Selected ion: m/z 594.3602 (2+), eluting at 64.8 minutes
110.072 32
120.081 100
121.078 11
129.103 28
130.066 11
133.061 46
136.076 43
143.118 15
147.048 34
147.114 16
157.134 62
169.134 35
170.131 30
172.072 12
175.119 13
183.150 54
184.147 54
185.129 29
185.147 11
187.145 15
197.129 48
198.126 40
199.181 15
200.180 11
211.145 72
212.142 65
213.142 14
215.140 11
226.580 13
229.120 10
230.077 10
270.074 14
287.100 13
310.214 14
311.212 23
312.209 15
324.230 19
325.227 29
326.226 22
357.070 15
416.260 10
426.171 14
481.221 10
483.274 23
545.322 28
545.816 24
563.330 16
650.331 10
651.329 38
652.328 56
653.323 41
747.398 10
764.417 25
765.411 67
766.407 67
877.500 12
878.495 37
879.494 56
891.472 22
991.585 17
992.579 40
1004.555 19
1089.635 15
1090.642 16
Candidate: VPILVSGFSIR, probability 90%
Modifications: none
Molecular formula: C56H94N14O14
Calculated monoisotopic mass: 1186.7074 Da
Precursor mass error: -1.3 ppm
Bonds covered: 4 of 10
Taxon: Arabidopsis thaliana
Observed mass: 1186.706 Da
Stretches of unproven order: V1-P2, V5-I10
Annotation: imm F (120.081); y7 (765.411); b2 (197.129); y8 (878.495); a2 (169.134); y9 (991.585); b3 (310.214); y1 (175.119)

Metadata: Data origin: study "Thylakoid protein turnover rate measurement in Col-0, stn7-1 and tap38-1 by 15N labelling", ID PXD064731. The material is from Arabidopsis thaliana. Sample conditions: strain: Col-0; genotype: wild type; treatment: 15N metabolic labelling. Digested with trypsin. MS2 spectra: HCD, acquired on Orbitrap Exploris 240.